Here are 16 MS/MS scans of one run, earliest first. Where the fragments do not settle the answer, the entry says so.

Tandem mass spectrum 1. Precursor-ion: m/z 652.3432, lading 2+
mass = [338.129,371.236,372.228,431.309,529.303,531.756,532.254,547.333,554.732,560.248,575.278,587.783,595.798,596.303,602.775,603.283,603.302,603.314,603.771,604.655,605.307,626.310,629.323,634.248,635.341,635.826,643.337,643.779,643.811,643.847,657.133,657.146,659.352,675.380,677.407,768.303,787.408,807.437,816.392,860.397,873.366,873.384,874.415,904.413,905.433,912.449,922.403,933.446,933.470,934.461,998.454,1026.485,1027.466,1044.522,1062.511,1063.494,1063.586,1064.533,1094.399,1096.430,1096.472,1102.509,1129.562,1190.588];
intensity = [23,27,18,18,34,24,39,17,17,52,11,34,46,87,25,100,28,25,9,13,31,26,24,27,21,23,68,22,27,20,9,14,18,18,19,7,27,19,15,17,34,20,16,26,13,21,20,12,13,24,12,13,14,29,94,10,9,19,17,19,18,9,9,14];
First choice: LKASENSRENR (confidence 0.60)
What each peak is: 529.303 (b5), 531.756 (y9++), 595.798 (y10++), 626.310 (b6-NH3), 643.337 (b6), 904.413 (y7), 1062.511 (y9), 1129.562 (b10), 1190.588 (y10)

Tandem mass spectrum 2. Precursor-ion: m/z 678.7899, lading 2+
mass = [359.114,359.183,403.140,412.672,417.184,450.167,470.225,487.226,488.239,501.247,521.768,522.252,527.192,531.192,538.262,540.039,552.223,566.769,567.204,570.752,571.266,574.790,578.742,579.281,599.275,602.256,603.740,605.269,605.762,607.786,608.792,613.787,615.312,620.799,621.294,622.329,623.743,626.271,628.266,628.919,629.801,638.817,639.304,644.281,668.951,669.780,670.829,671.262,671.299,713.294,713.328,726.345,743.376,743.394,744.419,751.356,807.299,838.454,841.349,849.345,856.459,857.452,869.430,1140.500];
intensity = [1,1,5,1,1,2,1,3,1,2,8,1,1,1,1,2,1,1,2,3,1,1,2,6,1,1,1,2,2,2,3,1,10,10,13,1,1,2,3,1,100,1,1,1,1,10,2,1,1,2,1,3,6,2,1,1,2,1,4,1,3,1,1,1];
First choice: unknown

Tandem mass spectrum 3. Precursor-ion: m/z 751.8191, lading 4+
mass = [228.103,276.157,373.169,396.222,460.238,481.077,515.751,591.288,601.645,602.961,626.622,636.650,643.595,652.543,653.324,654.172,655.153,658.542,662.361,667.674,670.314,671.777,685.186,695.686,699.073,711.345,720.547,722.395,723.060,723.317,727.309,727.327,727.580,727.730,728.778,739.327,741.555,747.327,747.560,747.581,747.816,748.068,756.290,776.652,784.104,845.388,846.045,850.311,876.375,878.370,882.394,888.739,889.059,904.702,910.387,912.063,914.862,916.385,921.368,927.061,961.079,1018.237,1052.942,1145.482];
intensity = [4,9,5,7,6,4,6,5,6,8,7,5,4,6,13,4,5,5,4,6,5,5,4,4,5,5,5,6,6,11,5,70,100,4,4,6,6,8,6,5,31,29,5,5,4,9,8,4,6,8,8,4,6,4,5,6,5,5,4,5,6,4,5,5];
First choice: unassigned

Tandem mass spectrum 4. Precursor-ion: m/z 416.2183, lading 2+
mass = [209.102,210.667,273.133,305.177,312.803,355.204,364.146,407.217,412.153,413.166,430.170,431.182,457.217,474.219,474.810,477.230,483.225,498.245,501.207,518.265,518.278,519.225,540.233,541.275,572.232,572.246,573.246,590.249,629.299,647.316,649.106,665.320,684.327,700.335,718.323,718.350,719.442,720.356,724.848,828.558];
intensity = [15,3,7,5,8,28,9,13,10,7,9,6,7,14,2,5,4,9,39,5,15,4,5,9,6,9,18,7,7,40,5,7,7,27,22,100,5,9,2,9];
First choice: LAEYHAK (confidence 0.75)
What each peak is: 209.102 (HA internal), 355.204 (y3), 407.217 (precursor-H2O++), 430.170 (EYH internal), 477.230 (b4), 501.207 (AEYH internal), 518.278 (y4), 629.299 (y5-H2O), 647.316 (y5), 700.335 (y6-H2O), 718.350 (y6)

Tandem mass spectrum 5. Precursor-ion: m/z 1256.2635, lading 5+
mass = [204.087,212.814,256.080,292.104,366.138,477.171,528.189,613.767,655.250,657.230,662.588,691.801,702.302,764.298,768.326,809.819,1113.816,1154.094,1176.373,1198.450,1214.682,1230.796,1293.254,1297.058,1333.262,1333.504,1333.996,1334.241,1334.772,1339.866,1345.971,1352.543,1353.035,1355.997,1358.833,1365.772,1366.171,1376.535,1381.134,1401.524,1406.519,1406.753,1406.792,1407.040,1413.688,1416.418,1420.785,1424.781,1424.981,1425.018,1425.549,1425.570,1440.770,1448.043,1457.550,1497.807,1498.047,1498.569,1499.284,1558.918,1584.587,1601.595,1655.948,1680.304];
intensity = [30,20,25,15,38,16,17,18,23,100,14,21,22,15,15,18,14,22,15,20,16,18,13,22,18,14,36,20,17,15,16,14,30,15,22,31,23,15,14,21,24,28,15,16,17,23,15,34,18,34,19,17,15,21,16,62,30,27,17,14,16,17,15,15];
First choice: no confident match

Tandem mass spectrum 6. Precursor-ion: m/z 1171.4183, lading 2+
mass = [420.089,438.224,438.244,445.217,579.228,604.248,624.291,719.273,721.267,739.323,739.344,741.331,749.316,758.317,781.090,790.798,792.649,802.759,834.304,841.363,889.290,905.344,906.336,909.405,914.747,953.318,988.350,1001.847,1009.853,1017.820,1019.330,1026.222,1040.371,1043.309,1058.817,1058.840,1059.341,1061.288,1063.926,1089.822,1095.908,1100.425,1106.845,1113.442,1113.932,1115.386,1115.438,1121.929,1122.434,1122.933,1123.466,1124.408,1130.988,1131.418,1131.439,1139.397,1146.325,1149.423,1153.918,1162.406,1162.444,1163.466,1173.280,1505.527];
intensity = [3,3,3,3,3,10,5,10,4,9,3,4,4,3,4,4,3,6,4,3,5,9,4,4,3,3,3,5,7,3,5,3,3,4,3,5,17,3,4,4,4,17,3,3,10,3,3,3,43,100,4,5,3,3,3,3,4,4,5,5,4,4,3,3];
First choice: unidentified

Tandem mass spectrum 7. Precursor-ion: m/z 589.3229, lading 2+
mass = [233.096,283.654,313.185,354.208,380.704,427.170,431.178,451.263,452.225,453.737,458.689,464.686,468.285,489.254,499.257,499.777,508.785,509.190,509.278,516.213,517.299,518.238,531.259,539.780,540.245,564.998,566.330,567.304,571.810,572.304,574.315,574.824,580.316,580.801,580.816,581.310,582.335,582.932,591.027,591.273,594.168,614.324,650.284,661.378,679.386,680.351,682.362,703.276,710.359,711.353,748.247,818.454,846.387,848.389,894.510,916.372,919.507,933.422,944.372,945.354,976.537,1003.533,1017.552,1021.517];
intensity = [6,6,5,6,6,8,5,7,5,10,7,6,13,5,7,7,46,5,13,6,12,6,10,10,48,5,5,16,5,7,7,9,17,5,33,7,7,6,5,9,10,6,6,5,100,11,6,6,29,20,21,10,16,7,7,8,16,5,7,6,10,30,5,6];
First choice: GSPTRPNPPVR (confidence 0.85)
What each peak is: 354.208 (y3-NH3), 451.263 (y4-NH3), 468.285 (y4), 499.257 (b5), 508.785 (y9-NH3++), 517.299 (y9++), 580.316 (precursor-H2O++), 580.816 (precursor-NH3++), 582.335 (y5), 679.386 (y6), 682.362 (a7), 710.359 (b7), 818.454 (y7-NH3), 919.507 (y8-NH3), 1003.533 (b10)

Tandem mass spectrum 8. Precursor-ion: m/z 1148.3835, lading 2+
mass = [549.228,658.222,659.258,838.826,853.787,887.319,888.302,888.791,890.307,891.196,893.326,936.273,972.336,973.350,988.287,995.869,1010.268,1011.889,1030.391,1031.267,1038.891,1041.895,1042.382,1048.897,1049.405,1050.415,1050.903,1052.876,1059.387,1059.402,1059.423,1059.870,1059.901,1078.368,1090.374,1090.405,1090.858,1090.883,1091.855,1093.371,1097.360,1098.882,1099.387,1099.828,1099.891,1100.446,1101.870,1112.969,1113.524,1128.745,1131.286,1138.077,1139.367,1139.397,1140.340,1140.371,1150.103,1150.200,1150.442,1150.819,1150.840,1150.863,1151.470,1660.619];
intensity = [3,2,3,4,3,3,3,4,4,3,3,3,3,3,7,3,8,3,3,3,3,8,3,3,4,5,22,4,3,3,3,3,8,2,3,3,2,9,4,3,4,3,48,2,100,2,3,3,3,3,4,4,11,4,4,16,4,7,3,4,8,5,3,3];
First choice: M(ox)DLSC(cam)SC(cam)ATGGS(ph)C(cam)TC(cam)ASSC(cam)K (confidence 0.25); M(ox)DLSC(cam)SC(cam)ATGGSC(cam)TC(cam)AS(ph)SC(cam)K (confidence 0.05); M(ox)DLSC(cam)SC(cam)ATGGSC(cam)TC(cam)ASS(ph)C(cam)K (confidence 0.05)
Too few site-determining ions to place the modification firmly.
What each peak is for the first candidate: 973.350 (y8), 1042.382 (b9), 1099.387 (b10), 1139.367 (precursor-H2O++), 1140.340 (y9)

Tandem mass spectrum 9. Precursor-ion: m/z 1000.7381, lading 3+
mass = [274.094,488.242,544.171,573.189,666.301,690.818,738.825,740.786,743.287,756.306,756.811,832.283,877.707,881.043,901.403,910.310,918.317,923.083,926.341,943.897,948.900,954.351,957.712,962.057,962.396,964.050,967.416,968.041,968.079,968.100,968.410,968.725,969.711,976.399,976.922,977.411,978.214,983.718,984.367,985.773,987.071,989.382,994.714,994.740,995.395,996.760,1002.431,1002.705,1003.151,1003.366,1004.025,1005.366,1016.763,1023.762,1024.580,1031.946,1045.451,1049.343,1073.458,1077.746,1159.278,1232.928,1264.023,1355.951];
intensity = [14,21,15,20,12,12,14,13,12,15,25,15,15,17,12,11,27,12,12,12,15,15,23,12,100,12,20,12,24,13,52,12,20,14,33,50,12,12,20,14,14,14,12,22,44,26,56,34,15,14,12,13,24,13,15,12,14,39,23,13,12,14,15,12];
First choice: SDNSSHPQKDEGDNPETIMSSGNVNS(ph)SS (confidence 0.25); SDNSSHPQKDEGDNPETIMSSGNVNSS(ph)S (confidence 0.25)
Too few site-determining ions to place the modification firmly.
What each peak is for the first candidate: 573.189 (y5), 756.306 (b14++), 756.811 (b14++ isotope), 918.317 (y9), 967.416 (b18-H2O++), 968.079 (precursor-H3PO4+++), 968.410 (precursor-H3PO4+++ isotope), 976.399 (b18++), 994.740 (precursor-H2O+++), 1049.343 (y10), 1264.023 (b24++)

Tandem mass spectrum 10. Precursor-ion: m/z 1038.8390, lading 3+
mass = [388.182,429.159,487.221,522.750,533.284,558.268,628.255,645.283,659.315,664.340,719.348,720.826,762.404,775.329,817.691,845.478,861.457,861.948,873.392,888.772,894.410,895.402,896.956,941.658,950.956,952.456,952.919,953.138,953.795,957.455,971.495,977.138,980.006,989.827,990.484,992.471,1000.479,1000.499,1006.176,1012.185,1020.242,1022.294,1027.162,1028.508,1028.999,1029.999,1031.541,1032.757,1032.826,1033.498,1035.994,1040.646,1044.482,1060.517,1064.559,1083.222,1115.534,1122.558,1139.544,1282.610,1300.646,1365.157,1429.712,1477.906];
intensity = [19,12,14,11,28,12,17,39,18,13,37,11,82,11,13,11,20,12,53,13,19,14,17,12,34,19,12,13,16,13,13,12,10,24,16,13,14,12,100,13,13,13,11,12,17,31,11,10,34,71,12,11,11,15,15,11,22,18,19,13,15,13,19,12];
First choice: not identified

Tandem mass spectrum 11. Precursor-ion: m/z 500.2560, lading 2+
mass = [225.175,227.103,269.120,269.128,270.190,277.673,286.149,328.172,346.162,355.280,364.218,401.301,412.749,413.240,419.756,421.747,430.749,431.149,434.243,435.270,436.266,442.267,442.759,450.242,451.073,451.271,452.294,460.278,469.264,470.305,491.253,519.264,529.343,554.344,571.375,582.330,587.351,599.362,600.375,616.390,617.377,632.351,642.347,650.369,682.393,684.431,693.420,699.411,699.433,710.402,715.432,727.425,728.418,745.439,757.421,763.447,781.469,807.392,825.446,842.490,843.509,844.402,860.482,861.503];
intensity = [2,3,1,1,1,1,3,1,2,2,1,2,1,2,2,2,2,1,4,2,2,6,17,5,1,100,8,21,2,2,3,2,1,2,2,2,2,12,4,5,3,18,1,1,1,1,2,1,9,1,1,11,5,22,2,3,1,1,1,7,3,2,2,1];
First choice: RLLS(ph)FQR (confidence 0.95)
What each peak is: 270.190 (b2), 286.149 (y2-NH3), 355.280 (a3), 364.218 (b6-H3PO4++), 450.242 (y3), 451.271 (precursor-H3PO4++), 452.294 (b4-H3PO4), 491.253 (precursor-H2O++), 519.264 (y4-H3PO4), 599.362 (b5-H3PO4), 632.351 (y5-H3PO4), 727.425 (b6-H3PO4), 745.439 (y6-H3PO4), 807.392 (b6-H2O)

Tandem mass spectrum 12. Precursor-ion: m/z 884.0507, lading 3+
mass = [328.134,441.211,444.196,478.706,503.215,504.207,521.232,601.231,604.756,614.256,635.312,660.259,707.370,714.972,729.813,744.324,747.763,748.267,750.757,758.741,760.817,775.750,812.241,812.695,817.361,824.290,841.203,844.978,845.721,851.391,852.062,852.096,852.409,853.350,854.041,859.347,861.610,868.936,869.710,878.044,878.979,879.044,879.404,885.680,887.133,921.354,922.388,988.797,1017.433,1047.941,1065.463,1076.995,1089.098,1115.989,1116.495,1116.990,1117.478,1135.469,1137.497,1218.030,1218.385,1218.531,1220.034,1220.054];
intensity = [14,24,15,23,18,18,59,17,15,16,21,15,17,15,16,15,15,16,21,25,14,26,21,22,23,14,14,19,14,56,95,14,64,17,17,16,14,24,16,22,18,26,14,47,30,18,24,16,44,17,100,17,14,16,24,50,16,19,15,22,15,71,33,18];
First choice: unassigned

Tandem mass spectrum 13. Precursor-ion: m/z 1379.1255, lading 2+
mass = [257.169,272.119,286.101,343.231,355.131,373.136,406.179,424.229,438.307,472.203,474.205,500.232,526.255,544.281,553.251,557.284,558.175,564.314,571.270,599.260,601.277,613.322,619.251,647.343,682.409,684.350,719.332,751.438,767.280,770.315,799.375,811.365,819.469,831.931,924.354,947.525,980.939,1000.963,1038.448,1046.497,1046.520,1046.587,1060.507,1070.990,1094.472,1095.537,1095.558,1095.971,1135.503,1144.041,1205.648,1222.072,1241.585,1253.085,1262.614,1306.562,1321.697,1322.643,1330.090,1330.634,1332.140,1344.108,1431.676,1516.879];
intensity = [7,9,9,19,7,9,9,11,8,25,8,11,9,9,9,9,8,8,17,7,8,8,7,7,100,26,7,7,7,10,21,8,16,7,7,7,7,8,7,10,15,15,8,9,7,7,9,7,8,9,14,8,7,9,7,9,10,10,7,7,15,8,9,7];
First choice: no peptide assigned

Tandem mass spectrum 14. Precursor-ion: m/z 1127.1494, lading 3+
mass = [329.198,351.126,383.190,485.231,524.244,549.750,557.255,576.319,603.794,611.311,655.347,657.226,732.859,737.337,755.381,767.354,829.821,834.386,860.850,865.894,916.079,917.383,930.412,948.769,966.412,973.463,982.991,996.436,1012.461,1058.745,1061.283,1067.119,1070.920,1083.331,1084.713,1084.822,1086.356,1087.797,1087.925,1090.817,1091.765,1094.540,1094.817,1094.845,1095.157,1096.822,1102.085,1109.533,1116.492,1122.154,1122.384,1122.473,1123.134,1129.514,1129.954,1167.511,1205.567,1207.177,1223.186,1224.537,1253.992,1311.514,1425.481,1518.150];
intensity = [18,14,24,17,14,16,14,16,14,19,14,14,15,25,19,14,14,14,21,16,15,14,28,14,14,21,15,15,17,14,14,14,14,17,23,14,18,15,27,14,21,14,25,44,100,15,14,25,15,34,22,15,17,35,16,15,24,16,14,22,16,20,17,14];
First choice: GGALGEGPGASPC(cam)NQHS(ph)PYWAPPC(cam)YTLKPET (confidence 0.15); GGALGEGPGAS(ph)PC(cam)NQHSPYWAPPC(cam)YTLKPET (confidence 0.10); GGALGEGPGASPC(cam)NQHSPY(ph)WAPPC(cam)YTLKPET (confidence 0.05)
Too few site-determining ions to place the modification firmly.
What each peak is for the first candidate: 485.231 (b6), 524.244 (b7-H2O), 767.354 (b10), 1087.925 (b21++), 1205.567 (y10)

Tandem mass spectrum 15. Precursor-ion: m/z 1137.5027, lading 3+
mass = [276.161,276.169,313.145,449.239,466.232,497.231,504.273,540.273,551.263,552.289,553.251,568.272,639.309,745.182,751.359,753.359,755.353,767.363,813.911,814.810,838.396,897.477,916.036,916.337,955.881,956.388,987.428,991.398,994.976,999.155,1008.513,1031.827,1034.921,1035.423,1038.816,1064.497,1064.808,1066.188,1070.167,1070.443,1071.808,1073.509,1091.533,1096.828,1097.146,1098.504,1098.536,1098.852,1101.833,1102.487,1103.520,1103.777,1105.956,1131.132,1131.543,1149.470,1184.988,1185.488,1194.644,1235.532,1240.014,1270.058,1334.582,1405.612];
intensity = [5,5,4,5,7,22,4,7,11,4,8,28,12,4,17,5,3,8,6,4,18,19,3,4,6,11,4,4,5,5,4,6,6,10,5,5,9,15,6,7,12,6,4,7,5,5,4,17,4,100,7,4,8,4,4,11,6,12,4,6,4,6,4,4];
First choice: unknown

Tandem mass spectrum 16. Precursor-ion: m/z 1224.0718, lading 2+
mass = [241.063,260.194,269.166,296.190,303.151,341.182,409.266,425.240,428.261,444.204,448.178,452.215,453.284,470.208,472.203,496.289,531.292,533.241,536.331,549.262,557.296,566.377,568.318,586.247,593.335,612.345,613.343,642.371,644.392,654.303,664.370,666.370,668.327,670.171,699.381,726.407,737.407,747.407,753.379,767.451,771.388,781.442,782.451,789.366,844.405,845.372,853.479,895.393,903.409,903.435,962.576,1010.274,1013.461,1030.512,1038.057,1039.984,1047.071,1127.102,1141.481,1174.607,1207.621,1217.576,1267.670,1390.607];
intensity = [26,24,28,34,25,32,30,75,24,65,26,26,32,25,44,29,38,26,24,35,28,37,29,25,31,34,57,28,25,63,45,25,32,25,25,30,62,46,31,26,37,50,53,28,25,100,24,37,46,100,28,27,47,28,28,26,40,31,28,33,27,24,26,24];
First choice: none found

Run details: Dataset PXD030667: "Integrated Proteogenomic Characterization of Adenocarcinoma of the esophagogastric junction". Taxonomy: Homo sapiens. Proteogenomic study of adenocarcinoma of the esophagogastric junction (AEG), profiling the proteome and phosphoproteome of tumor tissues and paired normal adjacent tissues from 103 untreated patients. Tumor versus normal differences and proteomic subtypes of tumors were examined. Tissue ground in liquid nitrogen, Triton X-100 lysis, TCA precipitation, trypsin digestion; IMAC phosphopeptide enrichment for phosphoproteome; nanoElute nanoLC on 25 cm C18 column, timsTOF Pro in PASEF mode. The proteins were cleaved with trypsin.